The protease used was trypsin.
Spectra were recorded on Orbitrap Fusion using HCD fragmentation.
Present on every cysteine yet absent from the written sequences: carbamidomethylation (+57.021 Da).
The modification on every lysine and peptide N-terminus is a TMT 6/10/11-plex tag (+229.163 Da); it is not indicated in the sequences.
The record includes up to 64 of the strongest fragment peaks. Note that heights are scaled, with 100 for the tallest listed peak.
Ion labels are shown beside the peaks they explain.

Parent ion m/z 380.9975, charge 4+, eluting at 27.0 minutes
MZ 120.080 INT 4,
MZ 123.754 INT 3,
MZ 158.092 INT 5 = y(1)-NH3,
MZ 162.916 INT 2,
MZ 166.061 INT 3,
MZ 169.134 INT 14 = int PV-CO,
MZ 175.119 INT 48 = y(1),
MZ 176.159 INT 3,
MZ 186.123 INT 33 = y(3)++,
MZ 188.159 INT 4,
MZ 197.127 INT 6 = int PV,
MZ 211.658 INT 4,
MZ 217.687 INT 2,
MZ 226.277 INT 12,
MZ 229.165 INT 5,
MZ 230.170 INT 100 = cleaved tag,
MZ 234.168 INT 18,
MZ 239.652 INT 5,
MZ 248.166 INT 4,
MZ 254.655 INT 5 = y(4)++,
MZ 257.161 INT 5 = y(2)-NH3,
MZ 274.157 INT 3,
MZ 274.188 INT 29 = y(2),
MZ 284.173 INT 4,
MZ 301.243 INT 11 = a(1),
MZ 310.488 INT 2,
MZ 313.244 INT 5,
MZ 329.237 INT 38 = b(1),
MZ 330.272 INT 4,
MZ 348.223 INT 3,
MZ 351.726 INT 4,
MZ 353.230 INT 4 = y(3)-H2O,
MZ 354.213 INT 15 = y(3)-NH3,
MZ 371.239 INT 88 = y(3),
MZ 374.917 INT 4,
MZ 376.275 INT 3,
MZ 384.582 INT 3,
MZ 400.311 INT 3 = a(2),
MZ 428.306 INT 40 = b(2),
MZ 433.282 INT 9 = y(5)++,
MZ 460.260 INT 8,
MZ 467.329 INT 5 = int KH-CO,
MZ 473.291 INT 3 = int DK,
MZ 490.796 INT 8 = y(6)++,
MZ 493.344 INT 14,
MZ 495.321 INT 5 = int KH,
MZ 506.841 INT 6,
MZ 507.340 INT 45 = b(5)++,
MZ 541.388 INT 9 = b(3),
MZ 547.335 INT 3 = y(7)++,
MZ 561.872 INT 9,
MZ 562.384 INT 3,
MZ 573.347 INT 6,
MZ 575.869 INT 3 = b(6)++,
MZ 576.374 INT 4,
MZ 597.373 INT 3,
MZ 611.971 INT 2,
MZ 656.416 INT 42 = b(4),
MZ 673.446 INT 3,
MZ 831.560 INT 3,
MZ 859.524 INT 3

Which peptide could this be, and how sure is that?
VVIDKHPVR (high, 99%)

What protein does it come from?
CTD nuclear envelope phosphatase 1 (CTDNEP1, O95476), residues 97 to 105.

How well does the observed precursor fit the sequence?
Against the calculated m/z of 380.9974, the error is +0.3 ppm.

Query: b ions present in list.
b1, b2, b3, b4, b5 and b6.